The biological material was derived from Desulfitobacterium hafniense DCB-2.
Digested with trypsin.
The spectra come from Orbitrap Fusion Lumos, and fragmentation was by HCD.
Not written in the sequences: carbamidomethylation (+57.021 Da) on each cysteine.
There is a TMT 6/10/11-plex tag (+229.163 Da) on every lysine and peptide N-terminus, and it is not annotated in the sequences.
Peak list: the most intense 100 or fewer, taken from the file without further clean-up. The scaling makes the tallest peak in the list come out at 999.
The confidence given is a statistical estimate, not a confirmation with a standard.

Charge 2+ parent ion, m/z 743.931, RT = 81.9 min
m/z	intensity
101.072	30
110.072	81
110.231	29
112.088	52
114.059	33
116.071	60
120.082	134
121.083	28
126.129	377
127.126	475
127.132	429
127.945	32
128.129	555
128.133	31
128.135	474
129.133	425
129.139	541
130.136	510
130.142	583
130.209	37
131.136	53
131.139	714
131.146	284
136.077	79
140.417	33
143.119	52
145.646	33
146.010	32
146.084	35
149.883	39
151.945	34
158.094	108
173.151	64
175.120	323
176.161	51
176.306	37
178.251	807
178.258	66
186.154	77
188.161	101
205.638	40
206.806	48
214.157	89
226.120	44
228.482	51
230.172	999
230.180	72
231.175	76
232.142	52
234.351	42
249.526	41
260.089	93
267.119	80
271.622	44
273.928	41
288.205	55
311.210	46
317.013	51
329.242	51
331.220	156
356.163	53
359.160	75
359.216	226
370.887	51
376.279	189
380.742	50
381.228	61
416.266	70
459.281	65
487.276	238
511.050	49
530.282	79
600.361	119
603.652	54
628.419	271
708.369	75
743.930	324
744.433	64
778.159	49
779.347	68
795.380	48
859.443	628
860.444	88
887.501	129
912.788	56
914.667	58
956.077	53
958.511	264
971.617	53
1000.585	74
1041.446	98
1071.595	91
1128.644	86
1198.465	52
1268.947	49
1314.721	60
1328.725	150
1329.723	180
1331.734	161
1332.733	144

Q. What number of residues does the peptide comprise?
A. The peptide has 11 residues.

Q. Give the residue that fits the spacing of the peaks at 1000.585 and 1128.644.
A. It works out to 128.059, which fits glutamine (Q) (residue mass 128.059).

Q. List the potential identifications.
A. EQISGDVIQIR (very strong)

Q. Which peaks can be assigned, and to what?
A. 101.072 = immonium Q | 112.088 = immonium R-NH3 | 126.129 = tag reporter | 127.126 = tag reporter | 127.132 = tag reporter | 128.129 = tag reporter | 128.133 = tag reporter | 128.135 = tag reporter | 129.133 = tag reporter | 129.139 = tag reporter | 130.136 = tag reporter | 130.142 = tag reporter | 131.136 = tag reporter | 131.139 = tag reporter | 131.146 = tag reporter | 158.094 = y1-NH3 | 175.120 = y1 | 230.172 = tag ion | 231.175 = tag ion isotope | 260.089 = int. SGD | 288.205 = y2 | 331.220 = a1 | 359.160 = int. SGDV | 359.216 = b1 | 416.266 = y3 | 459.281 = a2 | 487.276 = b2 | 600.361 = b3 | 628.419 = y5 | 743.930 = precursor++ | 744.433 = precursor++ isotope | 859.443 = b6 | 860.444 = b6 isotope | 887.501 = y8 | 958.511 = b7 | 1000.585 = y9 | 1071.595 = b8 | 1128.644 = y10

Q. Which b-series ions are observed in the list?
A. b1, b2, b3, b6, b7 and b8.